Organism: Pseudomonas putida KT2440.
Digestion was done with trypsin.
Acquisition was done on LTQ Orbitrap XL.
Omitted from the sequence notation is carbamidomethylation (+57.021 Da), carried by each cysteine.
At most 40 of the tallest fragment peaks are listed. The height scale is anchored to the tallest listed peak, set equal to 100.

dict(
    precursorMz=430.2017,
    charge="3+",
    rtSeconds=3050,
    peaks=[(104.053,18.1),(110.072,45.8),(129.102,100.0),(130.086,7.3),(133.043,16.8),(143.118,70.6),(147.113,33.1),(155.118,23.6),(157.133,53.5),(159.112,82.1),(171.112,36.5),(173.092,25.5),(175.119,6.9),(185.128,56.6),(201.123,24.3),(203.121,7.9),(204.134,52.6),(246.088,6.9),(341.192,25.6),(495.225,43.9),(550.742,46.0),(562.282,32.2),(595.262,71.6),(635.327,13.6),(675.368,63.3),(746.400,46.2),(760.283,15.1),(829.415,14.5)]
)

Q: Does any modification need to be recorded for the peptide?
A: No, none to report.

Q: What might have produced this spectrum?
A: VAECGHFFHGK (99%)

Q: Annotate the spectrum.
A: imm. H (110.072) | y1-H2O (129.102) | y1-NH3 (130.086) | imm. C(cam) (133.043) | a2 (143.118) | y1 (147.113) | b2 (171.112) | y2 (204.134) | y3 (341.192) | y8 2+ (495.225) | y9-H2O 2+ (550.742) | y10 2+ (595.262) | y5 (635.327) | y7 (829.415)

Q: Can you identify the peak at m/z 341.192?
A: m/z 341.192 corresponds to y3, i.e. the last 3 residues (HGK), charge 1+.